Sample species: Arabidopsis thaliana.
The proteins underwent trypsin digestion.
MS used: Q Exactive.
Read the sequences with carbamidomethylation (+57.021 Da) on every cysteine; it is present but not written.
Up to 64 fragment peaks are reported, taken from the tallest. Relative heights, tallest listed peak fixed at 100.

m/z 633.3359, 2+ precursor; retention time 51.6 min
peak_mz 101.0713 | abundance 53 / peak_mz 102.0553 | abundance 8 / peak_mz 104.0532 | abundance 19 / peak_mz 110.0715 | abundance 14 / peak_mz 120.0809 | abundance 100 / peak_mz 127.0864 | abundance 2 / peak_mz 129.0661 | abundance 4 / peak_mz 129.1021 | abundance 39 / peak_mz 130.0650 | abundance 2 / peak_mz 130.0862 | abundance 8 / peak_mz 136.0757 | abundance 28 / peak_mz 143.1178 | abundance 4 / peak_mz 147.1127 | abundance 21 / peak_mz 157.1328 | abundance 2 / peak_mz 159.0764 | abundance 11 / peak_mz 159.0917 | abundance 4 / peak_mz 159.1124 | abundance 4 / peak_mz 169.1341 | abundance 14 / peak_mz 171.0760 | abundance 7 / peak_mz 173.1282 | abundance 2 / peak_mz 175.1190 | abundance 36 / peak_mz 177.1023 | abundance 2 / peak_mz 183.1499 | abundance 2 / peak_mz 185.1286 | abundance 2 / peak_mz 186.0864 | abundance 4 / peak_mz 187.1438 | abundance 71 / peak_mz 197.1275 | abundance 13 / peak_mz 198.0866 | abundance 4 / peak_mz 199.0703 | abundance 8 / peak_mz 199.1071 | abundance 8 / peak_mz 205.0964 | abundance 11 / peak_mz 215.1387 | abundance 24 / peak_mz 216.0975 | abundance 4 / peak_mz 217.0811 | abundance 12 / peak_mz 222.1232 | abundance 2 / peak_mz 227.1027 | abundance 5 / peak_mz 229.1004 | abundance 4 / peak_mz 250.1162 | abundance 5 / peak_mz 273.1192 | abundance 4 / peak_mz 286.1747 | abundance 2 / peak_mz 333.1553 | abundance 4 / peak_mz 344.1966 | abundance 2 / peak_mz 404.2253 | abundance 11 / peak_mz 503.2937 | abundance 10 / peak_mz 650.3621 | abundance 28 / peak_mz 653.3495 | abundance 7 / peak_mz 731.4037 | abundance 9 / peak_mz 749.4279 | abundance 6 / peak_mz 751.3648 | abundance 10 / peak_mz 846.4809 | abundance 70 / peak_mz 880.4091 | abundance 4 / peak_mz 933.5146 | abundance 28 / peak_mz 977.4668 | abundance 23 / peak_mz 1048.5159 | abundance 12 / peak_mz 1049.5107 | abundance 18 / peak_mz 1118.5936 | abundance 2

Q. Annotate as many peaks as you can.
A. [(101.0713, "imm Q"), (120.0809, "imm F"), (175.1190, "y1"), (177.1023, "a2"), (205.0964, "b2"), (273.1192, "int GQS"), (333.1553, "b3"), (344.1966, "int PVF"), (404.2253, "y4"), (503.2937, "y5"), (650.3621, "y6"), (749.4279, "y7"), (846.4809, "y8"), (933.5146, "y9"), (1118.5936, "y11")]

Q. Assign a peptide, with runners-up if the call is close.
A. FGQSPVFVASAR 0.99

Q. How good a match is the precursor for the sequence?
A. Against the calculated m/z of 633.3355, the error is +0.7 ppm.